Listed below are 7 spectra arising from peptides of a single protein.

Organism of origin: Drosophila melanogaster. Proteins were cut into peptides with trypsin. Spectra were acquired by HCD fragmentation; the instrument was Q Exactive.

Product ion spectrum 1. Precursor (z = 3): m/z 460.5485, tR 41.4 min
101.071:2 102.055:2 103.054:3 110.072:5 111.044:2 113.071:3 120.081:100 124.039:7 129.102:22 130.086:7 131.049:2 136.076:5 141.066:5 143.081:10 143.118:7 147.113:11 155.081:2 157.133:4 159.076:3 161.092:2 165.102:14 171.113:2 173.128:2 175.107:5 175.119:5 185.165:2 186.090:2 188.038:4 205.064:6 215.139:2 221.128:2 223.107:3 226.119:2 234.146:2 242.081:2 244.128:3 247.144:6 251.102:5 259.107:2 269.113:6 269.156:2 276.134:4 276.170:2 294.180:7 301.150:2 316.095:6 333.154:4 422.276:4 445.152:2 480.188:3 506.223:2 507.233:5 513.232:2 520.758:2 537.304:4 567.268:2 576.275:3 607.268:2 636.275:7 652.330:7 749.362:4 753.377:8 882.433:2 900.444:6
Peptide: FQGM(ox)FTDDKFK
Conf.: 99%
Other possibilities: none
Peak assignments: 101.071 [Q immonium], 120.081 [F immonium], 129.102 [y1-H2O], 130.086 [y1-NH3], 147.113 [y1], 205.064 [internal GM(ox)], 244.128 [internal DK], 259.107 [b2-NH3], 269.156 [y4++], 276.134 [b2], 276.170 [y2-H2O], 294.180 [y2], 333.154 [b3], 422.276 [y3], 480.188 [b4], 506.223 [internal DDKF], 537.304 [y4], 652.330 [y5], 753.377 [y6], 882.433 [y7-H2O], 900.444 [y7]

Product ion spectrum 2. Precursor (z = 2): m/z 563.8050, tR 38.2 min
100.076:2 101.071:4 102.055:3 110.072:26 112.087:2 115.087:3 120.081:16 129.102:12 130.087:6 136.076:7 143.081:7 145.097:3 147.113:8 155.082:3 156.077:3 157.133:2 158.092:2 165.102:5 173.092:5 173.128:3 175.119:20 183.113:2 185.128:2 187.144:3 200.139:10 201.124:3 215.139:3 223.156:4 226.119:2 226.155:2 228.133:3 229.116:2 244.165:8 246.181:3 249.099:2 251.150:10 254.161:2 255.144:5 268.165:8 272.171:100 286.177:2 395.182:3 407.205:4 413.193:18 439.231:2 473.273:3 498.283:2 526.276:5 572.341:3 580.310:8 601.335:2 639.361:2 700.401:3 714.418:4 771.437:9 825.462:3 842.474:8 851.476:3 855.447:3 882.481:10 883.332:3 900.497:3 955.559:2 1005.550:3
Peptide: FQHLLTDPR
Conf.: 99%
Other possibilities: none
Peak assignments: 101.071 [Q immonium], 110.072 [H immonium], 112.087 [R-NH3 immonium], 120.081 [F immonium], 158.092 [y1-NH3], 175.119 [y1], 187.144 [internal LT-CO], 215.139 [internal LT], 223.156 [internal HL-CO], 251.150 [internal HL], 254.161 [y2-H2O], 255.144 [y2-NH3], 272.171 [y2], 395.182 [b3-H2O], 413.193 [b3], 498.283 [a4], 526.276 [b4], 601.335 [y5], 639.361 [b5], 714.418 [y6], 851.476 [y7], 855.447 [b7]

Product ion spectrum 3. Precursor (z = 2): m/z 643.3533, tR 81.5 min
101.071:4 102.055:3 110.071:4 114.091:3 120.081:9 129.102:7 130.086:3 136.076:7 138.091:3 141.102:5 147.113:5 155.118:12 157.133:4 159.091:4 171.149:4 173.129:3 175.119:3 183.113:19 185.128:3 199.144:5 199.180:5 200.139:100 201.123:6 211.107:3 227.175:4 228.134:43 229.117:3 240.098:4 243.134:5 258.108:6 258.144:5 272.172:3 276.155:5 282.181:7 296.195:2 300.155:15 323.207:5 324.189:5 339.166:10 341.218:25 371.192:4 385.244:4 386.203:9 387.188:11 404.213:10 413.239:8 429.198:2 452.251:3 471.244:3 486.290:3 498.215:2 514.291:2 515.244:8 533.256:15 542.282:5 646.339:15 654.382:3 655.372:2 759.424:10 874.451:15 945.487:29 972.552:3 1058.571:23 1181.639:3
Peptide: NLLADILEQEK
Conf.: 99%
Other possibilities: none
Peak assignments: 101.071 [Q immonium], 102.055 [E immonium], 129.102 [y1-H2O], 130.086 [y1-NH3], 147.113 [y1], 157.133 [internal LA-CO], 185.128 [internal LA], 199.180 [internal LL-CO], 200.139 [a2], 201.123 [internal DI-CO], 211.107 [b2-NH3], 227.175 [internal LL], 228.134 [b2], 229.117 [internal DI], 240.098 [internal EQ-H2O], 243.134 [internal LE], 258.108 [internal EQ], 258.144 [y2-H2O], 276.155 [y2], 300.155 [internal LAD], 323.207 [b3-H2O], 324.189 [b3-NH3], 341.218 [b3], 371.192 [internal LEQ], 386.203 [y3-H2O], 387.188 [y3-NH3], 404.213 [y3], 413.239 [internal LLAD], 471.244 [internal DILE], 515.244 [y4-H2O], 533.256 [y4], 646.339 [y5], 759.424 [y6], 874.451 [y7], 945.487 [y8], 1058.571 [y9]

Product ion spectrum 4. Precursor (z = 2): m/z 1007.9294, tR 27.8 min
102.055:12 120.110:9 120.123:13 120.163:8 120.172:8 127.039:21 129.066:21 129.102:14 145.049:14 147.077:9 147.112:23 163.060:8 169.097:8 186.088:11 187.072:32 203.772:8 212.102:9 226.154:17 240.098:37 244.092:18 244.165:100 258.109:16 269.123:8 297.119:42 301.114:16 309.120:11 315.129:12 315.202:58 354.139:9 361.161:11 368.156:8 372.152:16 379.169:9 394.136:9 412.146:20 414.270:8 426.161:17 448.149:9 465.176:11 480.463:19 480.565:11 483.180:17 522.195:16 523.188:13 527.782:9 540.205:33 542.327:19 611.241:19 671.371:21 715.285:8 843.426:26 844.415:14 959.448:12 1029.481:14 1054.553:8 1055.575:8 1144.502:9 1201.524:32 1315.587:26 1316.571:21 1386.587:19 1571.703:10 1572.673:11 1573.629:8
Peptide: EQGEGGAANGDADGDEQVAPK
Conf.: 99%
Other possibilities: none
Peak assignments: 102.055 [a1], 129.066 [internal GA], 129.102 [y1-H2O], 147.112 [y1], 169.097 [internal AP], 186.088 [internal QG], 187.072 [internal GE], 226.154 [y2-H2O], 240.098 [b2-H2O], 244.092 [internal GEG], 244.165 [y2], 258.109 [b2], 297.119 [b3-H2O], 301.114 [internal GEGG], 315.129 [b3], 315.202 [y3], 372.152 [internal QGEG], 414.270 [y4], 426.161 [b4-H2O], 483.180 [b5-H2O], 540.205 [b6-H2O], 542.327 [y5], 611.241 [b7-H2O], 671.371 [y6], 843.426 [y8], 1029.481 [y10], 1144.502 [y11], 1201.524 [y12], 1315.587 [y13], 1386.587 [y14], 1571.703 [y17]

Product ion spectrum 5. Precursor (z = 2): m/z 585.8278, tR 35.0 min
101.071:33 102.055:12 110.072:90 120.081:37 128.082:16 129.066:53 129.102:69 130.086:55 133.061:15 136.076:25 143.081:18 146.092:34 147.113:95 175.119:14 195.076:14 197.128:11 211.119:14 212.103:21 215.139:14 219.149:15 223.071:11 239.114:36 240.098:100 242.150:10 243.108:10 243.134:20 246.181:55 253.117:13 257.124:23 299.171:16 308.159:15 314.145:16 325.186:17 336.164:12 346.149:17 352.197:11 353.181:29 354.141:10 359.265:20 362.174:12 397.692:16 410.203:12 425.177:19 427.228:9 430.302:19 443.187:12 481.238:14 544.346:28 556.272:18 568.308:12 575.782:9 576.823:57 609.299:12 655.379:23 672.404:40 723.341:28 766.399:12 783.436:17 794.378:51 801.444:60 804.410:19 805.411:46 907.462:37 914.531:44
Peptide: QQLEQNALVK
Conf.: 99%
Other possibilities: none
Peak assignments: 101.071 [a1], 102.055 [E immonium], 129.102 [y1-H2O], 130.086 [y1-NH3], 147.113 [y1], 215.139 [internal LE-CO], 239.114 [b2-H2O], 240.098 [b2-NH3], 242.150 [internal QL], 243.108 [internal QN], 243.134 [internal LE], 246.181 [y2], 257.124 [b2], 299.171 [internal NAL], 314.145 [internal QNA], 352.197 [b3-H2O], 353.181 [b3-NH3], 359.265 [y3], 427.228 [internal QNAL], 430.302 [y4], 443.187 [internal EQNA], 481.238 [b4-H2O], 544.346 [y5], 576.823 [parent-H2O++], 609.299 [b5-H2O], 655.379 [y6-NH3], 672.404 [y6], 723.341 [b6-H2O], 783.436 [y7-H2O], 794.378 [b7-H2O], 801.444 [y7], 907.462 [b8-H2O], 914.531 [y8]

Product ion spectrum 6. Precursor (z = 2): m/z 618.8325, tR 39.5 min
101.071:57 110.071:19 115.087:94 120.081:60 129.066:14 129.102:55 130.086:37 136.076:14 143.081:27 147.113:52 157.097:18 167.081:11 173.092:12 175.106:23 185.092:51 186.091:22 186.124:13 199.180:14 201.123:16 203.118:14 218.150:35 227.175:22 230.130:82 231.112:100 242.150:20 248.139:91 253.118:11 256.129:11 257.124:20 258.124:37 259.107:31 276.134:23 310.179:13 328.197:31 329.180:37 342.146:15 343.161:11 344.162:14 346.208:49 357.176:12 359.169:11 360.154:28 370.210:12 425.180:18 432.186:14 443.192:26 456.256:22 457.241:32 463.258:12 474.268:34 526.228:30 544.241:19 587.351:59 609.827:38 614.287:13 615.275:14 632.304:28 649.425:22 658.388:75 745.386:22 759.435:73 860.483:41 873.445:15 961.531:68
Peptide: QFTTTALQQAK
Conf.: 99%
Other possibilities: none
Peak assignments: 101.071 [a1], 120.081 [F immonium], 129.102 [y1-H2O], 130.086 [y1-NH3], 147.113 [y1], 173.092 [internal TA], 201.123 [y2-NH3], 218.150 [y2], 242.150 [internal LQ], 248.139 [a2], 257.124 [internal QQ], 258.124 [b2-H2O], 259.107 [b2-NH3], 276.134 [b2], 328.197 [y3-H2O], 329.180 [y3-NH3], 346.208 [y3], 359.169 [b3-H2O], 360.154 [b3-NH3], 370.210 [internal LQQ], 456.256 [y4-H2O], 457.241 [y4-NH3], 474.268 [y4], 587.351 [y5], 609.827 [parent-H2O++], 632.304 [b6-H2O], 658.388 [y6], 745.386 [b7-H2O], 759.435 [y7], 860.483 [y8], 873.445 [b8-H2O], 961.531 [y9]

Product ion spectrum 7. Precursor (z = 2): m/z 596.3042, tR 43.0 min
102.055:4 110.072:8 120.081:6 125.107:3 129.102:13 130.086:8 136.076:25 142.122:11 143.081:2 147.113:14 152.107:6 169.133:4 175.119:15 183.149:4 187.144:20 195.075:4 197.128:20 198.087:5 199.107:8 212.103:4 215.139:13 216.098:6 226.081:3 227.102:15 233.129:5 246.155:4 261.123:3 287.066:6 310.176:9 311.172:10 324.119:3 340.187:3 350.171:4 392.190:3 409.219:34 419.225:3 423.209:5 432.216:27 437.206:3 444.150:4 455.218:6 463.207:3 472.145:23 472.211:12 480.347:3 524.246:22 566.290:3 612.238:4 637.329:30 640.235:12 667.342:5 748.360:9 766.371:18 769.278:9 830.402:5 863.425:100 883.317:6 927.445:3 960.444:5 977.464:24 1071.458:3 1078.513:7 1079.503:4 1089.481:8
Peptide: LTNPEIDYAR
Conf.: 99%
Other possibilities: none
Peak assignments: 102.055 [E immonium], 136.076 [Y immonium], 175.119 [y1], 187.144 [a2], 197.128 [b2-H2O], 198.087 [internal TN-H2O], 199.107 [internal PE-CO], 212.103 [internal NP], 215.139 [b2], 216.098 [internal TN], 227.102 [internal PE], 246.155 [y2], 311.172 [b3-H2O], 340.187 [internal PEI], 392.190 [y3-NH3], 409.219 [y3], 423.209 [y7-H2O++], 432.216 [y7++], 524.246 [y4], 637.329 [y5], 748.360 [y6-H2O], 766.371 [y6], 863.425 [y7], 960.444 [y8-NH3], 977.464 [y8], 1078.513 [y9]

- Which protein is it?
  LD23562p (EG:8D8.4, Q8MR29).

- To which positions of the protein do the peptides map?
  FQHLLTDPR (61-69), FQGMFTDDKFK (86-96), LTNPEIDYAR (185-194), QFTTTALQQAK (404-414), NLLADILEQEK (497-507), EQGEGGAANGDADGDEQVAPK (737-757), QQLEQNALVK (761-770).

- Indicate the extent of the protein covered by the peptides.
  83 of 785 amino acid residues (11%).